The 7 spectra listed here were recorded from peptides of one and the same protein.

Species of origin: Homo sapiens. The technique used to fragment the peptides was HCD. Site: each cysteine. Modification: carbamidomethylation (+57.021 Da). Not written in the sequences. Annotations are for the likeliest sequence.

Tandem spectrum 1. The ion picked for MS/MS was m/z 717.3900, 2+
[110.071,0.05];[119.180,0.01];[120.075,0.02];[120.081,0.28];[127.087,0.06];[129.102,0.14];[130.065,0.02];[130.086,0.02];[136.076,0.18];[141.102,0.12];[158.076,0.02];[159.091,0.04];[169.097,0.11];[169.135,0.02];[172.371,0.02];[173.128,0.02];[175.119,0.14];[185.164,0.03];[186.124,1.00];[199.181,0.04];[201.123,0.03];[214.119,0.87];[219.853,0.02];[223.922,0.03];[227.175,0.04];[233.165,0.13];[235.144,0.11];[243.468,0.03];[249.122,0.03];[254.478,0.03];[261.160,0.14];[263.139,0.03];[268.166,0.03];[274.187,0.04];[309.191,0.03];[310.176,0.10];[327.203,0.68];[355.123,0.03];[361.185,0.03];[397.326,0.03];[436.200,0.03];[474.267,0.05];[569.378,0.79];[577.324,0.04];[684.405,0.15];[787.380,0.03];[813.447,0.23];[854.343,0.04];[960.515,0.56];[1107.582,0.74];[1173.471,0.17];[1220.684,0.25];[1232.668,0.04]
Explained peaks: y1 +R (175.119), y2 +V (274.187), y5 +PVV (569.378), y6 +D (684.405), y7 +E (813.447), y8 +F (960.515), y9 +F (1107.582), b2 +NV (214.119), b3 +I (327.203), b4 +F (474.267), b3-18 (309.191), b3-17 (310.176), a2 (186.124), internal IF-28 (233.165), internal IF (261.160), imm. F (120.081)
ID: NVIFFEDPVVVR
ID confidence: 99%

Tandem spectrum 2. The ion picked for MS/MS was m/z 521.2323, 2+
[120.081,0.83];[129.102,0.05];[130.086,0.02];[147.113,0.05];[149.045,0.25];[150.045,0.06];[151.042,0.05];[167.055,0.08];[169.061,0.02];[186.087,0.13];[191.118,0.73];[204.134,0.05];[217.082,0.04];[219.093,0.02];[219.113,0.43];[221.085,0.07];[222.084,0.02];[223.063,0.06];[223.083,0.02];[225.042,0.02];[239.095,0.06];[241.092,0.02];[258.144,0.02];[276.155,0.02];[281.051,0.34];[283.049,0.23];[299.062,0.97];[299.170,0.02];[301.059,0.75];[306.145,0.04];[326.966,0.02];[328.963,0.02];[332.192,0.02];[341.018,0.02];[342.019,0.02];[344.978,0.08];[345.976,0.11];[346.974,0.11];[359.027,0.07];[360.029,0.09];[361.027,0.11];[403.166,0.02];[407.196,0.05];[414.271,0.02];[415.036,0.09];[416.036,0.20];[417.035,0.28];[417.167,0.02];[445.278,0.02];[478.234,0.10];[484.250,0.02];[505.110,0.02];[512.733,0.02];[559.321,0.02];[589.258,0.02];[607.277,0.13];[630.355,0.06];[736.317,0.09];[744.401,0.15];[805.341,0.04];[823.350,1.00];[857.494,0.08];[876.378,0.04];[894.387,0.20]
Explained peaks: y1 +K (147.113), y2 +E (276.155), y3 +M (407.196), y4 +A (478.234), y5 +E (607.277), y6 +E (736.317), y7 +S (823.350), y8 +A (894.387), b2 +FA (219.113), b3 +S (306.145), y1-18 (129.102), y1-17 (130.086), y2-18 (258.144), y7-18 (805.341), y8-18 (876.378), a2 (191.118), internal SE (217.082), imm. F (120.081)
ID: FASEEAMEK
ID confidence: 99%

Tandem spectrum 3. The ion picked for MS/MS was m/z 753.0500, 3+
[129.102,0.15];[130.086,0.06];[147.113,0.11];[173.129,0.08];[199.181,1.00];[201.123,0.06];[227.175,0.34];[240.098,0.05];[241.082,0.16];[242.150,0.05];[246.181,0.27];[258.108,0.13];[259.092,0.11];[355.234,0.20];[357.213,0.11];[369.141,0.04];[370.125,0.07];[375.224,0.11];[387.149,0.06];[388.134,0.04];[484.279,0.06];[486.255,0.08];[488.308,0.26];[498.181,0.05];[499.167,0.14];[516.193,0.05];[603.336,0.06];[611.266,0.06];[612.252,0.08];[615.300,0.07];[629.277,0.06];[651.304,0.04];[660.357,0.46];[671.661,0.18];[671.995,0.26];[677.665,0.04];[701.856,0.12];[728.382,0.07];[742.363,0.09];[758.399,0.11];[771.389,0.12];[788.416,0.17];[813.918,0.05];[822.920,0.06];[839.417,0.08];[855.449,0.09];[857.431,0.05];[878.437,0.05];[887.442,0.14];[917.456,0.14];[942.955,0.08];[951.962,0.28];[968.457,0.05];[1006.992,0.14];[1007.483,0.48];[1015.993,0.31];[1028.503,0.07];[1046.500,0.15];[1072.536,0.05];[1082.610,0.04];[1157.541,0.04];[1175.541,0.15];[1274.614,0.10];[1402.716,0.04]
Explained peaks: y1 +K (147.113), y2 +V (246.181), y3 +E (375.224), y4 +I (488.308), y5 +D (603.336), y6 +G (660.357), y7 +Q (788.416), y8 +E (917.456), y9 +E (1046.500), y10 +E (1175.541), y11 +V (1274.614), y12 +K (1402.716), y12(2+) (701.856), y13(2+) +I (758.399), y14(2+) +E (822.920), y15(2+) +E (887.442), y16(2+) +E (951.962), y17(2+) +Q (1015.993), y17(3+) (677.665), y18(2+) +I (1072.536), b2 +LI (227.175), b3 +Q (355.234), b4 +E (484.279), b6 +EE (742.363), b7 +I (855.449), b9 +KV (1082.610), y1-18 (129.102), y1-17 (130.086), y3-18 (357.213), y7-17 (771.389), y10-18 (1157.541), y14-18(2+) (813.918), y15-18(2+) (878.437), y16-18(2+) (942.955), y17-18(2+) (1006.992), y17-17(2+) (1007.483), a2 (199.181), internal QE-18 (240.098), internal EE-18 (241.082), internal IQ (242.150), internal QE (258.108), internal EE (259.092), internal QEE-18 (369.141), internal EEE-18 (370.125), internal QEE (387.149), internal EEE (388.134), internal KVEE (486.255), internal QEEE (516.193)
ID: LIQEEEIKVEEEQGDIEVK
ID confidence: 99%

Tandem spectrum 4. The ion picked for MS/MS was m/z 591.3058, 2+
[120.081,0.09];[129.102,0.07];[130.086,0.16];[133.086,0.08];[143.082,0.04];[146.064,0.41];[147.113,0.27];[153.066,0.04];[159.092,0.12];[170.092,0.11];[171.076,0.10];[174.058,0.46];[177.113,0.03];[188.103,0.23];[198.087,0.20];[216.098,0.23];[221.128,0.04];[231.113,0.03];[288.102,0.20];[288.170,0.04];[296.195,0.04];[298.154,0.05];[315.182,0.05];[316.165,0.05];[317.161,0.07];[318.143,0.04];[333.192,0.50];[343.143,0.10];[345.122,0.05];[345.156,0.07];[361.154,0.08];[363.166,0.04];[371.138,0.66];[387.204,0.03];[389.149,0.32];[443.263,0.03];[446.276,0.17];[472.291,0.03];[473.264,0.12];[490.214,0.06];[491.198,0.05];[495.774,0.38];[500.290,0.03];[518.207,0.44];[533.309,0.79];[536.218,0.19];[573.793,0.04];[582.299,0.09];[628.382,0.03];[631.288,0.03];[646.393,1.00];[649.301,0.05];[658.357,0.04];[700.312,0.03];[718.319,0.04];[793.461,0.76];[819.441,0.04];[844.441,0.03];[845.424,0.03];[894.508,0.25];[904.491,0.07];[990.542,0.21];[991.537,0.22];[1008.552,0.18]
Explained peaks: y1 +K (147.113), y2 +W (333.192), y3 +L (446.276), y4 +S (533.309), y5 +I (646.393), y6 +F (793.461), y7 +T (894.508), y8 +N (1008.552), b1 +[+42.0106]-M (174.058), b2 +N (288.102), b3 +T (389.149), b4 +F (536.218), b5 +I (649.301), y1-18 (129.102), y1-17 (130.086), y2-18 (315.182), y2-17 (316.165), y5-18 (628.382), y8-18 (990.542), y8-18(2+) (495.774), b3-18 (371.138), b4-18 (518.207), b5-18 (631.288), b6-18 (718.319), a1 (146.064), a3 (361.154), precursor-18(2+) (582.299), internal NT-28 (188.103), internal NT-18 (198.087), internal NT (216.098), internal NTF-18 (345.156), internal NTF (363.166), internal SLW (387.204), internal ISLW (500.290), imm. F (120.081), imm. W (159.092)
ID: [+42.0106]-MNTFISLWK
ID confidence: 99%

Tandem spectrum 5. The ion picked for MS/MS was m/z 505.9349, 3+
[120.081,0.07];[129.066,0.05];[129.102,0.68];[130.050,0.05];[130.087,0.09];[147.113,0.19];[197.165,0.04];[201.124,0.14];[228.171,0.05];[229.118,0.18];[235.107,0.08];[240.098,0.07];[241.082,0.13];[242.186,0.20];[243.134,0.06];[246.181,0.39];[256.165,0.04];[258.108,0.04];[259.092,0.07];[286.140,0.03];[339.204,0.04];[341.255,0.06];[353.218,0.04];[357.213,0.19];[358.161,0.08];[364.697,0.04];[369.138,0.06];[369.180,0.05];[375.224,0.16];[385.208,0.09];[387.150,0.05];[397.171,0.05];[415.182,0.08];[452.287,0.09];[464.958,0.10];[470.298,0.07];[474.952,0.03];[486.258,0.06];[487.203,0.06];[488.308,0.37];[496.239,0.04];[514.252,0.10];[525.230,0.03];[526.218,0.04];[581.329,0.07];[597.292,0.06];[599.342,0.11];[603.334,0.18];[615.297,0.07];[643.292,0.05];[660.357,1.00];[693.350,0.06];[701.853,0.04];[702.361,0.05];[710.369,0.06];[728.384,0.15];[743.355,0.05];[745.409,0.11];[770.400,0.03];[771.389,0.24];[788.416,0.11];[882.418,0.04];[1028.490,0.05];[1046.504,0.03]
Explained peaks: y1 +K (147.113), y2 +V (246.181), y3 +E (375.224), y4 +I (488.308), y5 +D (603.334), y6 +G (660.357), y7 +Q (788.416), y9 +EE (1046.504), y12(2+) +KVE (701.853), b2 +IK (242.186), b3 +V (341.255), b4 +E (470.298), b5 +E (599.342), b6 +E (728.384), b6(2+) (364.697), b9 +QGD (1028.490), y1-18 (129.102), y1-17 (130.087), y2-18 (228.171), y3-18 (357.213), y7-18 (770.400), y7-17 (771.389), y12-17(2+) (693.350), b4-18 (452.287), b5-18 (581.329), b6-18 (710.369), internal VE-28 (201.124), internal VE (229.118), internal EQ-18 (240.098), internal EE-18 (241.082), internal IE (243.134), internal EQ (258.108), internal EE (259.092), internal GDI (286.140), internal VEE (358.161), internal EEQ-18 (369.138), internal EEQ (387.150), internal GDIE (415.182), internal KVEE (486.258), internal VEEE (487.203), y12(2+) isotope (702.361)
ID: IKVEEEQGDIEVK
ID confidence: 99%

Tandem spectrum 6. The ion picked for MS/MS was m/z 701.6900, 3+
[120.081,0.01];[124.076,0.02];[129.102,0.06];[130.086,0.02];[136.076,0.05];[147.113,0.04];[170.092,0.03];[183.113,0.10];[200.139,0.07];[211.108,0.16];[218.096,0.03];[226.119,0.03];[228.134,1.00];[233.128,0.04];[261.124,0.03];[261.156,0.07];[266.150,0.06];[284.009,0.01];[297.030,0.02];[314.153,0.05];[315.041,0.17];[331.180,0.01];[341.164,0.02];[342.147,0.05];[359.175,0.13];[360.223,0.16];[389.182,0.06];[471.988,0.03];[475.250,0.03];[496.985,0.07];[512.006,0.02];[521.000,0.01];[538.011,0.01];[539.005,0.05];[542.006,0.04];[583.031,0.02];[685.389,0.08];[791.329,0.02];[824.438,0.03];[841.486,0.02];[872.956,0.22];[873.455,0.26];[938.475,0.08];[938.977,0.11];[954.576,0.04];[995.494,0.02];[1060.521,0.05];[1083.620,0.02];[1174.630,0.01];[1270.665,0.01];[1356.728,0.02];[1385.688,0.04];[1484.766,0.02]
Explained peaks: y1 +K (147.113), y2 +N (261.156), y3 +V (360.223), y4 +D (475.250), y6 +PL (685.389), y7 +R (841.486), y8 +L (954.576), y9 +E (1083.620), y11 +SW (1356.728), y13(2+) +YQ (824.438), y14(2+) +P (872.956), y15(2+) +M (938.475), y16(2+) +N (995.494), b2 +IN (228.134), b3 +M (359.175), y1-18 (129.102), y1-17 (130.086), b2-17 (211.108), b3-18 (341.164), b3-17 (342.147), a2 (200.139), a3 (331.180), internal PY-28 (233.128), internal PY (261.124), internal PYQ (389.182), imm. Y (136.076), y14(2+) isotope (873.455), y15(2+) isotope (938.977)
ID: INMPYQSWELRPLDVNK
ID confidence: 90%

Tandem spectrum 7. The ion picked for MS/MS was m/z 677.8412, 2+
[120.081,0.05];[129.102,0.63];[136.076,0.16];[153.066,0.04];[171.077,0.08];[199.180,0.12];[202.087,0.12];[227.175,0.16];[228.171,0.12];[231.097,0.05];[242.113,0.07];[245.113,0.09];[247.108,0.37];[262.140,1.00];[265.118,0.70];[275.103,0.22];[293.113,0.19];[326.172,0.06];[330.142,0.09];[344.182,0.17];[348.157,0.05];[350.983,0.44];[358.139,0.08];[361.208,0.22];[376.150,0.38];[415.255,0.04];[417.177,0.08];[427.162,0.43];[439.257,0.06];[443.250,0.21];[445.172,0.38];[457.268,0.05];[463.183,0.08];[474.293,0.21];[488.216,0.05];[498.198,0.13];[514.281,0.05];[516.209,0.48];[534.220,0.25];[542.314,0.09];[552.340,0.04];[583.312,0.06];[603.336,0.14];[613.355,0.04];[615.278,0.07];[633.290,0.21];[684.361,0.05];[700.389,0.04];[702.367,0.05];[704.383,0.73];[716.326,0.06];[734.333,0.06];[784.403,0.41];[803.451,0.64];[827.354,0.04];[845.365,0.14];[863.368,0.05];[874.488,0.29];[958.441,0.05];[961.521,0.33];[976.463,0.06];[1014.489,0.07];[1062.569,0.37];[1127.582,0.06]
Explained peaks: y2 +KD (262.140), y3 +V (361.208), y4 +L (474.293), y5 +E (603.336), y6 +T (704.383), y7 +V (803.451), y8 +A (874.488), y9 +S (961.521), y10 +T (1062.569), b2 +EY (293.113), y2-17 (245.113), y3-17 (344.182), y4-17 (457.268), b2-18 (275.103), b3-18 (376.150), b4-18 (463.183), b5-18 (534.220), b6-18 (633.290), b7-18 (734.333), b9-18 (976.463), a2 (265.118), internal VK (228.171), internal TE (231.097), internal VTEL (443.250), imm. Y (136.076)
ID: EYTSAVTELVKD
ID confidence: 99%

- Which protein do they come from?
  Dynein axonemal intermediate chain 7 (DNAI7, Q6TDU7).

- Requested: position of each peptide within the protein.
  MNTFISLWK (113-121), EYTSAVTELVKD (272-283), LIQEEEIKVEEEQGDIEVK (309-327), IKVEEEQGDIEVK (315-327), NVIFFEDPVVVR (444-455), INMPYQSWELRPLDVNK (498-514), FASEEAMEK (683-691).

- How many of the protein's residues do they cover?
  Coverage 11% (78/716 residues).